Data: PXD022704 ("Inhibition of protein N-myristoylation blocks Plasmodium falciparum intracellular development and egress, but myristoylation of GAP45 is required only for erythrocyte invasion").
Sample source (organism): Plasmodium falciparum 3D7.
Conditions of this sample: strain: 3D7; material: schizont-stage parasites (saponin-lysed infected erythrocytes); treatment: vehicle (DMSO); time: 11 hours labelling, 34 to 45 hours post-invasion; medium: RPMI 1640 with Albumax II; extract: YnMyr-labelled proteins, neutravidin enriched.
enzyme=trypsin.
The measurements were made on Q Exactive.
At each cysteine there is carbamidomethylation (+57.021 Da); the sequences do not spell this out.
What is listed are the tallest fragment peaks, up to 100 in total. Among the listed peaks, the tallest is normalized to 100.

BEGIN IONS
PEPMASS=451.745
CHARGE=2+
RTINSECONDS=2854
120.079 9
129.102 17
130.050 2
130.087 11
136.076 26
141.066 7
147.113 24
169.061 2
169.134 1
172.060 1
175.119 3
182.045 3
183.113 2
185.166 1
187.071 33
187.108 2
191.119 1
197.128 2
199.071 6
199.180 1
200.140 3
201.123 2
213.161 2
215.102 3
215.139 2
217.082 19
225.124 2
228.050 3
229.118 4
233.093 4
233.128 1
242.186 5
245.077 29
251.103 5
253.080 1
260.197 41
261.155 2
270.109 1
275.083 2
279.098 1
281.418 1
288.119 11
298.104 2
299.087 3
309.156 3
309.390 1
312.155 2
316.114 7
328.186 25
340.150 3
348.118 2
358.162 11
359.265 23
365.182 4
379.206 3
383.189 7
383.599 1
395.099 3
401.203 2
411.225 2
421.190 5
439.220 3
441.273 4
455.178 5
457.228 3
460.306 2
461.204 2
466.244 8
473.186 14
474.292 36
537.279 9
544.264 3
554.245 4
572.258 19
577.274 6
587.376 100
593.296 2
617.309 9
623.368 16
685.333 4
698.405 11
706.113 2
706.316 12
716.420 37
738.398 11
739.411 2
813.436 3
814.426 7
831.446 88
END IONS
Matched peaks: 147.113: y1 +K | 260.197: y2 +L | 359.265: y3 +V | 474.292: y4 +D | 587.376: y5 +L | 716.420: y6 +E | 831.446: y7 +N[Deamidated] | 187.071: b2 +AN[Deamidated] | 316.114: b3 +E | 129.102: y1-H2O | 130.087: y1-NH3 | 242.186: y2-H2O | 698.405: y6-H2O | 813.436: y7-H2O | 814.426: y7-NH3 | 169.061: b2-H2O | 298.104: b3-H2O | 299.087: b3-NH3 | 288.119: a3 | 185.166: int. VL-CO | 187.108: int. DV-CO | 201.123: int. LD-CO | 213.161: int. VL | 215.102: int. DV | 217.082: int. N[Deamidated]E-CO | 229.118: int. LD | 245.077: int. N[Deamidated]E | 328.186: int. LDV | 340.150: int. N[Deamidated]EL-H2O | 358.162: int. N[Deamidated]EL | 441.273: int. LDVL | 457.228: int. ELDV | 473.186: int. N[Deamidated]ELD
Likeliest peptide: AN[Deamidated]ELDVLK (99%)
Modified residues: deamidation on N2
Intensity explained: 70%
Bond coverage: 7 of 7
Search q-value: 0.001
From protein: Merozoite surface protein 1 (MSP1, Q8I0U8)
Order not shown by the fragments: none